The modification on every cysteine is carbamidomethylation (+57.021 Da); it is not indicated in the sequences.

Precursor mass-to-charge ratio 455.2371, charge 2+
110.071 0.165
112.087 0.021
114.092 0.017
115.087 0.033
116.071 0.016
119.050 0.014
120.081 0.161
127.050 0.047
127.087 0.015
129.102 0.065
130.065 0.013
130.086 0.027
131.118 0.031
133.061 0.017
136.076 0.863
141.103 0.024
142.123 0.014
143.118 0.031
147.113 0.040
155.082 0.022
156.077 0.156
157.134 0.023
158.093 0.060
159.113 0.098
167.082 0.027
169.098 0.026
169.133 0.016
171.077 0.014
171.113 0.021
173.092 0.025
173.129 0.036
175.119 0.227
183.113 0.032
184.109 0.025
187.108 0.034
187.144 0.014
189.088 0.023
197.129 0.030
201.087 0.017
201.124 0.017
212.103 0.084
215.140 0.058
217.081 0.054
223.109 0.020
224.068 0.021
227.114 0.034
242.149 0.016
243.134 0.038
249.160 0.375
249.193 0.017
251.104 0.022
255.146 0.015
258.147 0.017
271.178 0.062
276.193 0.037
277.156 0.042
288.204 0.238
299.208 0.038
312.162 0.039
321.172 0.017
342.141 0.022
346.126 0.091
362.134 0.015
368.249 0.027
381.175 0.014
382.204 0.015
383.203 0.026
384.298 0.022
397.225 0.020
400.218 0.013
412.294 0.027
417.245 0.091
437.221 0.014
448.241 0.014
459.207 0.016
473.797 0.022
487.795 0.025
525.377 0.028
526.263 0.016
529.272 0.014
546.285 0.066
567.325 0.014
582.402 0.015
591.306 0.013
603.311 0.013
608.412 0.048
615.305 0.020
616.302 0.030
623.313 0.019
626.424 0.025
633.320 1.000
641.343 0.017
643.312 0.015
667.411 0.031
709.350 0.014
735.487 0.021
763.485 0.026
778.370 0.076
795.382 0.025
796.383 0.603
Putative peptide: IYSEELR (99%)
Modified residues: none
Molecular formula: C40H64N10O14
Theoretical neutral mass: 908.4603 Da
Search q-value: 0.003
Source protein: Prelamin-A/C (LMNA, P02545)
Protein positions: 210-216
Neutral mass: 908.460 Da
Cleavage: one end was not made by the enzyme
Annotated peaks: 633.320 [y5]; 136.076 [Imm-Y]; 796.383 [y6]; 249.160 [a2]; 288.204 [y2]; 175.119 [y1]; 346.126 [int SEE]; 417.245 [y3]; 778.370 [y6-H2O]; 546.285 [y4]; 271.178 [y2-NH3]; 158.093 [y1-NH3]; 215.140 [int EL-CO]; 217.081 [int SE]; 277.156 [b2]; 243.134 [int EL]; 189.088 [int SE-CO]; 251.104 [int YS]; 112.087 [Imm-R-NH3]; 615.305 [y5-H2O]; 223.109 [int YS-CO]; 459.207 [int SEEL]; 400.218 [y3-NH3]

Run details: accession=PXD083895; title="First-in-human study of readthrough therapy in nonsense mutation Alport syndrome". The sample was sourced from Homo sapiens. Recorded for this sample: material: laser-microdissected glomeruli from FFPE kidney biopsy. Digested with trypsin. Instrument = Orbitrap Fusion Lumos; fragmentation = HCD.